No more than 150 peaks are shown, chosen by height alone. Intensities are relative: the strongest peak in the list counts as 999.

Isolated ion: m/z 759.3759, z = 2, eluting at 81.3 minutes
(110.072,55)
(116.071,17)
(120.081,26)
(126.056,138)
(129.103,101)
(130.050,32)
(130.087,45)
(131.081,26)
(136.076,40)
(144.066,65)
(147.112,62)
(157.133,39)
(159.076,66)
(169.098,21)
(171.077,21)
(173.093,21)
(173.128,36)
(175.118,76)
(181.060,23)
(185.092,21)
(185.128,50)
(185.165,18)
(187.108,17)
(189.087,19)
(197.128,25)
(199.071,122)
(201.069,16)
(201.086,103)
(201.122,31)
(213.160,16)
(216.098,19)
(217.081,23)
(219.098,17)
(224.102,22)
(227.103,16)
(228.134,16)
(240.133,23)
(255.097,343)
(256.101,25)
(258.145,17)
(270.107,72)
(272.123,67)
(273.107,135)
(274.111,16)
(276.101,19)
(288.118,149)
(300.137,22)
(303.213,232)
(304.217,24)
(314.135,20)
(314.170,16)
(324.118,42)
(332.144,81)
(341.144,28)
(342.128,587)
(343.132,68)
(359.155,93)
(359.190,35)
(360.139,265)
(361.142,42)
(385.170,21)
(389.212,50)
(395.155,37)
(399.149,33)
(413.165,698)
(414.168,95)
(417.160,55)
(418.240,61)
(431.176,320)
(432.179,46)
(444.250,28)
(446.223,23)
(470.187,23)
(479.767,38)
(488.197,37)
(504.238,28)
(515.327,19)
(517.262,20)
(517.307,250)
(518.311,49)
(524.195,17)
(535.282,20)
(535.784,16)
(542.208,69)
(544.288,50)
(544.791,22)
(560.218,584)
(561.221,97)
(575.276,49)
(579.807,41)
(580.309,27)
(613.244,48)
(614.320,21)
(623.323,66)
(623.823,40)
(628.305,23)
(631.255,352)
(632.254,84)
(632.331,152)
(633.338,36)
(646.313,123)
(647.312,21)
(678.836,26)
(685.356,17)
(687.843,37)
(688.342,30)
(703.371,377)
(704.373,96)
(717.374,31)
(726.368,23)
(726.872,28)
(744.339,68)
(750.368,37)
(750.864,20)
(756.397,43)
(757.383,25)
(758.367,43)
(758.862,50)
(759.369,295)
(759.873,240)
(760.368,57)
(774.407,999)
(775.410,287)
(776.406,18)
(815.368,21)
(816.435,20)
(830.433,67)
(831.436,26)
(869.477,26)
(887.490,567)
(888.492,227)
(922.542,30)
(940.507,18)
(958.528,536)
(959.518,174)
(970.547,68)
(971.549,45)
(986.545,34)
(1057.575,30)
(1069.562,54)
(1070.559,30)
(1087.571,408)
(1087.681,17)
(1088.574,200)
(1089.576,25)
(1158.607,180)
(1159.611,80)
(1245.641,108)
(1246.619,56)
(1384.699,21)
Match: (+42.01)-TESAEAIAADVDRK (almost certain)
PTMs: acetylation on the N-terminus
Backbone bonds with an ion: 13 of 13
Peak identities: 147.11: y1, 303.21: y2, 418.24: y3, 517.31: y4, 632.33: y5, 703.37: y6, 774.41: y7, 887.49: y8, 444.25: y8++, 958.53: y9, 479.77: y9++, 1087.57: y10, 544.29: y10++, 1158.61: y11, 579.81: y11++, 1245.64: y12, 623.32: y12++, 687.84: y13++, 144.07: b1, 273.11: b2, 360.14: b3, 431.18: b4, 560.22: b5, 631.26: b6, 744.34: b7, 815.37: b8, 129.10: y1-H2O, 130.09: y1-NH3, 614.32: y5-H2O, 685.36: y6-H2O, 756.40: y7-H2O, 757.38: y7-NH3, 869.48: y8-H2O, 1069.56: y10-H2O, 535.28: y10-H2O++, 678.84: y13-H2O++, 255.10: b2-H2O, 342.13: b3-H2O, 413.17: b4-H2O, 542.21: b5-H2O, 613.24: b6-H2O, 116.07: a1, 332.14: a3, 750.37: precursor-H2O++, 759.37: precursor++, 131.08: int SA-CO, 157.13: int AI-CO, 159.08: int SA, 173.09: int AE-CO, 185.13: int AI, 189.09: int ES-CO, 199.07: int ES-H2O, 201.09: int AE, 217.08: int ES, 270.11: int ESA-H2O, 272.12: int AEA, 288.12: int ESA, 314.17: int EAI, 359.16: int SAEA, 417.16: int ESAE, 256.10: b2-H2O iso1, 274.11: b2 iso1, 304.22: y2 iso1, 343.13: b3-H2O iso1, 361.14: b3 iso1, 414.17: b4-H2O iso1, 432.18: b4 iso1, 518.31: y4 iso1, 535.78: y10-H2O++ iso1, 544.79: y10++ iso1, 561.22: b5 iso1, 580.31: y11++ iso1, 623.82: y12++ iso1, 632.25: b6 iso1, 633.34: y5 iso1, 688.34: y13++ iso1, 704.37: y6 iso1, 750.86: precursor-H2O++ iso1, 759.87: precursor++ iso1, 760.37: precursor++ iso2, 775.41: y7 iso1, 776.41: y7 iso2, 888.49: y8 iso1, 1070.56: y10-H2O iso1, 1088.57: y10 iso1, 1089.58: y10 iso2, 1159.61: y11 iso1

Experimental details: Species sampled: Sparus aurata. Recorded for this sample: material: skin mucus; treatment: hypoxia. Protease for the digest: trypsin. The measurements were made on Q Exactive.